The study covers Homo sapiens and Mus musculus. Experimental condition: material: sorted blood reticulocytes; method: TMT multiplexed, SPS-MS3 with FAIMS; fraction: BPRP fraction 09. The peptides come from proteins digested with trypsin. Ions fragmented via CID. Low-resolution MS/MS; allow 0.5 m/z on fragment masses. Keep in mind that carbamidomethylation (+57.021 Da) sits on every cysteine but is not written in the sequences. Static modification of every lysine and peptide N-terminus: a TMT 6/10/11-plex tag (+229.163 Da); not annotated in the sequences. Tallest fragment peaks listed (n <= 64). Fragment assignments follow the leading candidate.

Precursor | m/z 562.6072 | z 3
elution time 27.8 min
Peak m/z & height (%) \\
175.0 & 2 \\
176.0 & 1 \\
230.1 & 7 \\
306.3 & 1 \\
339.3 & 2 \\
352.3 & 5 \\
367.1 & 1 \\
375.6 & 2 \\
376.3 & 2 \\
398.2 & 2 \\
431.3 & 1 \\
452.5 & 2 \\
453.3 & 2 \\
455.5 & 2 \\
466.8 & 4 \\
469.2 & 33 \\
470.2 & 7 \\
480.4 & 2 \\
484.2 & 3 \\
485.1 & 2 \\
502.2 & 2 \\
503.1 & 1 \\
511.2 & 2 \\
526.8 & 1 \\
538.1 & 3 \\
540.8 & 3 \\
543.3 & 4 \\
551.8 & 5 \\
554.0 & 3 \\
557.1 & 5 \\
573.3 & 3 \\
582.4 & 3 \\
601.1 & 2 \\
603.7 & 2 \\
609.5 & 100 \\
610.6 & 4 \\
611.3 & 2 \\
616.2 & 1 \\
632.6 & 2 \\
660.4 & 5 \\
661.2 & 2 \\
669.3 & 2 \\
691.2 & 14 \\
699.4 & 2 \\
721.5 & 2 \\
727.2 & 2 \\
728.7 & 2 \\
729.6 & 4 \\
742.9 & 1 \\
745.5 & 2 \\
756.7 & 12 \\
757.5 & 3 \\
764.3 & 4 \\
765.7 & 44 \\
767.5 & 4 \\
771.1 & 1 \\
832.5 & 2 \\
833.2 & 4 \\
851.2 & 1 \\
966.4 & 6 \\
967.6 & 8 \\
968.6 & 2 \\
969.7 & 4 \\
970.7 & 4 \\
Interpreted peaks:
- y3, 469.2
- y9++, 538.1
- y10++, 603.7
- b2, 480.4
- b8++, 540.8
- b9++, 609.5
- b10++, 691.2
- b11++, 756.7
- y3 isotope, 470.2
Proposed sequence: HIMGQNVADYMR + a sodium ion in place of a proton (+21.982 Da) (site open) - strong, 90%